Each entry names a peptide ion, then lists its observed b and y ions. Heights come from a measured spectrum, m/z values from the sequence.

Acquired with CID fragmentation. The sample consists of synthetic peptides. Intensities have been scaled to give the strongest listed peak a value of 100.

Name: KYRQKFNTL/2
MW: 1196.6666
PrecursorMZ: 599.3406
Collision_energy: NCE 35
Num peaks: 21
233.150 7 y2
288.666 1 b4²⁺
292.166 2 b2
347.193 3 y3
352.714 3 b5²⁺
426.248 5 b6²⁺
448.267 16 b3
453.761 5 y7²⁺
483.269 58 b7²⁺
494.261 10 y4
533.793 100 b8²⁺
535.293 44 y8²⁺
576.325 27 b4
622.356 8 y5
704.420 49 b5
750.414 6 y6
851.489 25 b6
906.516 11 y7
965.532 7 b7
1066.579 1 b8
1069.579 12 y8

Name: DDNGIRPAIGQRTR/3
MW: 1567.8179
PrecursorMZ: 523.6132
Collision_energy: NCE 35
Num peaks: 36
175.119 20 y1
216.638 3 y3²⁺
231.061 21 b2
276.167 16 y2
280.667 7 y4²⁺
309.178 20 y5²⁺
345.104 4 b3
365.720 12 y6²⁺
401.238 8 y7²⁺
402.126 26 b4
420.204 8 b8²⁺
432.268 28 y3
449.764 100 y8²⁺
505.257 41 b10²⁺
515.210 30 b5
527.815 4 y9²⁺
560.326 13 y4
569.286 6 b11²⁺
584.357 8 y10²⁺
612.868 42 y11²⁺
617.348 25 y5
647.337 32 b12²⁺
669.889 36 y12²⁺
671.311 27 b6
697.860 25 b13²⁺
727.403 10 y13²⁺
730.432 4 y6
768.363 2 b7
801.469 10 y7
839.401 19 b8
898.522 3 y8
952.485 6 b9
1009.506 2 b10
1137.565 2 b11
1167.707 1 y10
1293.666 1 b12

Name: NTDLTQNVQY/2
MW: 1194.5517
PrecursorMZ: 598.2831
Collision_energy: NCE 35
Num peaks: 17
182.081 73 y1
216.098 7 b2
310.140 73 y2
331.125 15 b3
409.208 16 y3
444.209 100 b4
523.251 95 y4
545.257 51 b5
651.310 26 y5
673.315 49 b6
752.357 46 y6
787.358 24 b7
865.441 3 y7
886.427 62 b8
980.468 23 y8
1014.485 92 b9
1081.516 1 y9

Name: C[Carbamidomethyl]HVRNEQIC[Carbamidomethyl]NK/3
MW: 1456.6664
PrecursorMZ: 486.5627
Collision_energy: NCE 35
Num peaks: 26
147.113 9 y1
199.086 4 b3²⁺
211.097 2 y3²⁺
261.156 6 y2
267.639 2 y4²⁺
277.137 5 b4²⁺
298.097 21 b2
334.158 6 b5²⁺
396.189 9 y6²⁺
397.165 13 b3
398.680 26 b6²⁺
421.186 21 y3
453.211 19 y7²⁺
462.709 35 b7²⁺
519.251 16 b8²⁺
531.261 48 y8²⁺
534.270 23 y4
553.266 4 b4
580.796 100 y9²⁺
656.288 56 b10²⁺
662.329 10 y5
791.372 3 y6
796.352 1 b6
905.415 1 y7
924.410 3 b7
1037.495 1 b8

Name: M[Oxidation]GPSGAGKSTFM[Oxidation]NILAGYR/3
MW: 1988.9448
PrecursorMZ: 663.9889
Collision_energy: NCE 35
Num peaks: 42
198.106 1 y3²⁺
205.064 1 b2
290.166 1 y5²⁺
302.117 3 b3
338.182 3 y2
389.149 6 b4
395.182 20 b9²⁺
395.204 20 y3
446.170 7 b5
466.241 37 y4
477.247 11 y8²⁺
517.208 12 b6
519.240 8 b11²⁺
550.781 8 y9²⁺
574.229 7 b7
579.325 100 y5
592.757 17 b12²⁺
601.305 14 y10²⁺
644.821 31 y11²⁺
649.779 28 b13²⁺
692.409 21 y6
702.324 7 b8
706.321 61 b14²⁺
737.380 40 y13²⁺
762.863 14 b15²⁺
772.898 16 y14²⁺
798.381 9 b16²⁺
801.409 42 y15²⁺
806.452 16 y7
826.892 5 b17²⁺
844.925 13 y16²⁺
890.404 6 b10
893.451 55 y17²⁺
908.424 9 b18²⁺
921.962 16 y18²⁺
953.487 10 y8
1037.472 6 b11
1100.556 5 y9
1184.507 1 b12
1201.603 1 y10
1288.635 1 y11
1298.550 1 b13